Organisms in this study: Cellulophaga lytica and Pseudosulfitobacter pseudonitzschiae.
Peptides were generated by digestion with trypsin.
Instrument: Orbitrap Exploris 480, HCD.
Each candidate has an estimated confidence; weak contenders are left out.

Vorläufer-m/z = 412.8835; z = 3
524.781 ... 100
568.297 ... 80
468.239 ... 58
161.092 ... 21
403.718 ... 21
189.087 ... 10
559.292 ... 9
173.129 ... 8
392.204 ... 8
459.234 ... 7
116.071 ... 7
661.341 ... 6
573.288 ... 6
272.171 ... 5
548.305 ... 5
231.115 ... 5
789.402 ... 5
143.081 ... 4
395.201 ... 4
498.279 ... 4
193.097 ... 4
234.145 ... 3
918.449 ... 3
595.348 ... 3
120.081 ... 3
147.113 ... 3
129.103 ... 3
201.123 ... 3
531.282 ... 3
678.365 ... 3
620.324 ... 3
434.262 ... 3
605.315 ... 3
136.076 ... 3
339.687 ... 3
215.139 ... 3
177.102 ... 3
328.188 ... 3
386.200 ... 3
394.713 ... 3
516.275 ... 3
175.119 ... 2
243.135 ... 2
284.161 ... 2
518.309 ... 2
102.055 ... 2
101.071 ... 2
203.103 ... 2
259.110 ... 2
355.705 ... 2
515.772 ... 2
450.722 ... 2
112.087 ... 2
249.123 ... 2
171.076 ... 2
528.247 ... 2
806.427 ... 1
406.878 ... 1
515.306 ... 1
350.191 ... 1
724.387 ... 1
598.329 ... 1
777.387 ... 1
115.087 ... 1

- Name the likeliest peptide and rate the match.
  TSLEQYSRPR
P(correct): 0.99
Runners-up: none

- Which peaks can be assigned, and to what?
  y8^2 (524.781) | y9^2 (568.297) | y7^2 (468.239) | a2 (161.092) | y6^2 (403.718) | b2 (189.087) | y9-18^2 (559.292) | int. SL-28 (173.129) | y7-18^2 (459.234) | y5-17 (661.341) | y2 (272.171) | y6-17 (789.402) | y6-17^2 (395.201) | y4-17 (498.279) | y7-17 (918.449) | int. SL (201.123) | y5 (678.365) | imm Y (136.076) | y5^2 (339.687) | int. LE-28 (215.139) | y6-18^2 (394.713) | y1 (175.119) | int. LE (243.135) | b3-18 (284.161) | imm E (102.055) | imm Q (101.071) | y8-18^2 (515.772) | imm R-17 (112.087) | b2-18 (171.076) | y6 (806.427) | precursor-18^3 (406.878) | y4 (515.306) | y8^3 (350.191)